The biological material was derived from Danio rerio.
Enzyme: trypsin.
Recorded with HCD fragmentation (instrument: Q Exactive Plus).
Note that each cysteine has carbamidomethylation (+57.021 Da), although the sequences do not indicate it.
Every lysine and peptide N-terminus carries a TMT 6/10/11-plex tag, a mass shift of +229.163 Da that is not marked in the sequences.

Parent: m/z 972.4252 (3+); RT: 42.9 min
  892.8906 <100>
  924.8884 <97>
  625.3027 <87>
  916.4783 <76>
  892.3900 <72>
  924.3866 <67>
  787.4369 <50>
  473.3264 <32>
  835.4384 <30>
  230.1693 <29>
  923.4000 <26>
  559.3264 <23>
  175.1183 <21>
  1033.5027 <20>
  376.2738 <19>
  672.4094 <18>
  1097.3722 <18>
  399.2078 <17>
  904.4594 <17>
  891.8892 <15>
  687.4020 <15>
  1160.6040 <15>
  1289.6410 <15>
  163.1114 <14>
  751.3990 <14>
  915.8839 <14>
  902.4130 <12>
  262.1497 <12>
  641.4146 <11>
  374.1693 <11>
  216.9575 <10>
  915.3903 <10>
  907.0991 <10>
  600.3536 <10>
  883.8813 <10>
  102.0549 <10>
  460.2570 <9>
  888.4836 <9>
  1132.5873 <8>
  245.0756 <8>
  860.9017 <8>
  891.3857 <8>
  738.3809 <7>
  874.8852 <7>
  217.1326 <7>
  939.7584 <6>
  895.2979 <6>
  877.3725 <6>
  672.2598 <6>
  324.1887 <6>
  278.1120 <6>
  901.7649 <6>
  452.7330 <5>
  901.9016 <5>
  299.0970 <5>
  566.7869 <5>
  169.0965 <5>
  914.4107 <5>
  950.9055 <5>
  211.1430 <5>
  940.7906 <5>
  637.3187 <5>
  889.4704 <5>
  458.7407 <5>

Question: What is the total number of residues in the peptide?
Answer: A total of 22 residues.

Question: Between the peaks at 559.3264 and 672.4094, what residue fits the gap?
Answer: That is a gap of 113.0830, so it matches leucine or isoleucine (L/I) (residue mass 113.0841).

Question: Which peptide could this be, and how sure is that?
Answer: TEVLDEPFENS[+79.9663]DVES[+79.9663]PLPEHSR
Reliability: secure

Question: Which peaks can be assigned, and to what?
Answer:
imm E 102.0549
y1 175.1183
cleaved tag 230.1693
y2 262.1497
int(EPF) 374.1693
y3 399.2078
y8-H3PO4++ 452.7330
b2 460.2570
b3 559.3264
y10-H3PO4++ 566.7869
y5 625.3027
b4 672.4094
y6 738.3809
b5 787.4369
y7 835.4384
a6 888.4836
y8-H3PO4 904.4594
b6 916.4783
p-H3PO4+++ 939.7584
y9-H3PO4 1033.5027
b8 1160.6040
b9 1289.6410

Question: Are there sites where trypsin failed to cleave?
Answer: Zero missed sites.

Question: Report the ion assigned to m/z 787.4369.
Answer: mz=787.4369; ion=b5; description=the first 5 residues (TEVLD), charge 1+

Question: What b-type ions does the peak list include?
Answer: b2, b3, b4, b5, b6, b8 and b9.

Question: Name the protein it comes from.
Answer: histone acetyltransferase (kat6b, A0A8M3BER5), residues 1111 to 1132.